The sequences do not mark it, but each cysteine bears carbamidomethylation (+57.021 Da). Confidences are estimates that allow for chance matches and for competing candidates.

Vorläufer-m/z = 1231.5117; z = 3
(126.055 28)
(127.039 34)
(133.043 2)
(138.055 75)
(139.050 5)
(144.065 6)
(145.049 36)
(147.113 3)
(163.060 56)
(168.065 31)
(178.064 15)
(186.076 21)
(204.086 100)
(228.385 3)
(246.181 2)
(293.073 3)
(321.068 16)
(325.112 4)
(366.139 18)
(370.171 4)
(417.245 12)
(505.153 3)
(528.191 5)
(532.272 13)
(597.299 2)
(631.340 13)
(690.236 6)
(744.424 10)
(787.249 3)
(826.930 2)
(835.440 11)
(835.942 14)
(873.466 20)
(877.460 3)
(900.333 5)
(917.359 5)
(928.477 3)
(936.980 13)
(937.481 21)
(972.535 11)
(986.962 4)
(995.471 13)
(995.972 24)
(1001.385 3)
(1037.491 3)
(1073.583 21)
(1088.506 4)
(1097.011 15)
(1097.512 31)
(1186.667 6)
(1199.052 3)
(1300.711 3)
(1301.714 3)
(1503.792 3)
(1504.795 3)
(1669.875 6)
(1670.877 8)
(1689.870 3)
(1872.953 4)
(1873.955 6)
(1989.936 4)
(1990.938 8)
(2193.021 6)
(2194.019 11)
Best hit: CCPSGQN[+1702.5813]LTVEIVDGNVK
Confidence in the match: high
Mass error: +0.6 ppm
Cleavages seen: 13 of 17
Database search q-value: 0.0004
Order not shown by the fragments: P3-S4, G5-Q6, G15-N16
Fragment annotation: 204.086 -> HexNAc oxonium, 138.055 -> HexNAc fragment oxonium, 1097.512 -> Y1++ isotope, 168.065 -> HexNAc-2H2O oxonium, 995.972 -> Y0++ isotope, 186.076 -> HexNAc-H2O oxonium, 1073.583 -> y10, 873.466 -> y8, 366.139 -> HexHexNAc oxonium, 321.068 -> b2, 1097.011 -> Y1++, 835.942 -> y16++ isotope, 995.471 -> Y0++, 532.272 -> y5, 631.340 -> y6, 417.245 -> y4, 2194.019 -> Y1 isotope, 972.535 -> y9, 835.440 -> y16++, 744.424 -> y7, 1670.877 -> y16 isotope, 1990.938 -> Y0 isotope, 1186.667 -> y11, 2193.021 -> Y1, 690.236 -> b6, 144.065 -> HexNAc fragment oxonium, 1669.875 -> y16, 528.191 -> Hex2HexNAc oxonium, 900.333 -> b8-NH3, 917.359 -> b8, 370.171 -> PSGQ internal, 1989.936 -> Y0, 787.249 -> b7-NH3, 1301.714 -> y12 isotope, 293.073 -> a2, 1300.711 -> y12, 505.153 -> b4, 147.113 -> y1, 1001.385 -> b9-NH3, 246.181 -> y2, 826.930 -> y16-NH3++, 597.299 -> PSGQNL internal, 133.043 -> a1

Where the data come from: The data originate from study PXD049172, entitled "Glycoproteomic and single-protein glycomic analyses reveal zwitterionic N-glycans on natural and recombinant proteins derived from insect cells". Organisms in this study: Spodoptera frugiperda and Trichoplusia ni. The digest was prepared with trypsin. Mass spectrometer: Orbitrap Exploris 480.